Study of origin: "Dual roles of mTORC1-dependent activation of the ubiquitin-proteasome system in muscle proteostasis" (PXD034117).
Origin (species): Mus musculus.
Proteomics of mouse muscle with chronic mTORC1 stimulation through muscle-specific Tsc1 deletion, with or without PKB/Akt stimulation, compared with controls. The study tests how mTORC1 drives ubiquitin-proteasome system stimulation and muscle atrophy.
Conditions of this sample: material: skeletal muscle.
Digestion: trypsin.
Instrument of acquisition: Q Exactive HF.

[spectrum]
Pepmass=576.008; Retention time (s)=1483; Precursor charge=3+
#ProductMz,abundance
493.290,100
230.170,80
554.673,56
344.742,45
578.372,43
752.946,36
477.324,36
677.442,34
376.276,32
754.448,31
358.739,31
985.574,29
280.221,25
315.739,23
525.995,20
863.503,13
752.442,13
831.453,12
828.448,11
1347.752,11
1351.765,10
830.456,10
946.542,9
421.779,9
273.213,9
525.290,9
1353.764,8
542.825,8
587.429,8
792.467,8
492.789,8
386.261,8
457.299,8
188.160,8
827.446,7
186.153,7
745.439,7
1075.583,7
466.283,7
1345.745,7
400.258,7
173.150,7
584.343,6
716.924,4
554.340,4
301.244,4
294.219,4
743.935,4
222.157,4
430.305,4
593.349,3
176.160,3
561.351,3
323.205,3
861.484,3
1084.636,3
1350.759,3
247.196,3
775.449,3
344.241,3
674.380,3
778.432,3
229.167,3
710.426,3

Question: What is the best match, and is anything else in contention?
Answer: (tmt)-K(tmt)EM(ox)ADVTTK(tmt) (prob. 0.99)

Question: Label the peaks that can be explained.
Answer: intact tag = 230.170, b1^2 = 294.219, b2^2 = 358.739, y1 = 376.276, y2 = 477.324, b5^2 = 525.290, prec-CH4SO^3 = 554.673, y3-NH3 = 561.351, y3 = 578.372, b1 = 587.429, y4 = 677.442, y5 = 792.467, b3 = 863.503, y7-CH4SO = 946.542, b5-CH4SO = 985.574, y8-CH4SO = 1075.583, b6-CH4SO = 1084.636

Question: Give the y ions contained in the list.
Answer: y1, y2, y3, y4 and y5.

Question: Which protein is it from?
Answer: Titin (Ttn, A2ASS6), residues 32326 to 32334.

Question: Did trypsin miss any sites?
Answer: 1, located after K1.

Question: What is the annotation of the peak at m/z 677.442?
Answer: m/z 677.442 is identified as y4, representing the last 4 residues (VTTK), charge 1+.